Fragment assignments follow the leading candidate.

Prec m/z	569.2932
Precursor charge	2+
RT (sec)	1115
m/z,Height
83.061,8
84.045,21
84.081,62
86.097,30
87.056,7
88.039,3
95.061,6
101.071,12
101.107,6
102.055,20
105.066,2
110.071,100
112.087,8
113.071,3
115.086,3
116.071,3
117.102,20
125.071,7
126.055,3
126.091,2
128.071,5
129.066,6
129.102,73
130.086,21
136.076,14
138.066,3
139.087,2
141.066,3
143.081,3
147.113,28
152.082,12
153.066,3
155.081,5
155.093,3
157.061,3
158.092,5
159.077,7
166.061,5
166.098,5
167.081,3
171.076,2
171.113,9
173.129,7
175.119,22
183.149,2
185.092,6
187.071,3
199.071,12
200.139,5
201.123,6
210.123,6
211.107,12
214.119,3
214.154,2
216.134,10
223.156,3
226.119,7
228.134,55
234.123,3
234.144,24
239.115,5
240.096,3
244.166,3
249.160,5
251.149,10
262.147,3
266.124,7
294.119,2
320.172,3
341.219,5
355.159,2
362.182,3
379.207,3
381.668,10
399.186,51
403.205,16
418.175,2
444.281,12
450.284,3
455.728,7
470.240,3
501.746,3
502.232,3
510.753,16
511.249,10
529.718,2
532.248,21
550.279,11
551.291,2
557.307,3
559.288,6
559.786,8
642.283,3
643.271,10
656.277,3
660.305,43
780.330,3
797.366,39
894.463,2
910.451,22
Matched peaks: Imm-E-H2O = 84.045; Imm-L/I = 86.097; Imm-N = 87.056; Imm-Q = 101.071; Imm-E = 102.055; Imm-H = 110.071; Imm-R-NH3 = 112.087; y(1)-NH3 = 158.092; EG-CO internal = 159.077; y(1) = 175.119; EG internal = 187.071; a(2) = 200.139; b(2)-H2O = 210.123; b(2)-NH3 = 211.107; IH-CO internal = 223.156; b(2) = 228.134; IH internal = 251.149; HQ internal = 266.124; b(3) = 341.219; QIH internal = 379.207; y(7)++ = 399.186; y(4) = 403.205; y(8)++ = 455.728; y(9)-H2O++ = 510.753; y(9)-NH3++ = 511.249; y(5) = 532.248; y(6) = 660.305; y(7) = 797.366; y(8) = 910.451
Best hit: VQIHQEGNGR 98%
Modified residues: none; Calculated mass: 1136.5687 Da; Precursor mass error: +2.8 ppm; Bonds covered: 6 of 9; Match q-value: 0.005; Organism: Saccharomyces cerevisiae; Observed mass: 1136.572 Da

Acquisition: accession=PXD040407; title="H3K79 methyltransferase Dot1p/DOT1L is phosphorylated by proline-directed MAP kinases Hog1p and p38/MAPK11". Sample species: Saccharomyces cerevisiae. Experimental condition: material: purified Dot1p protein (gel band). Protease: trypsin. Run on Q Exactive HF.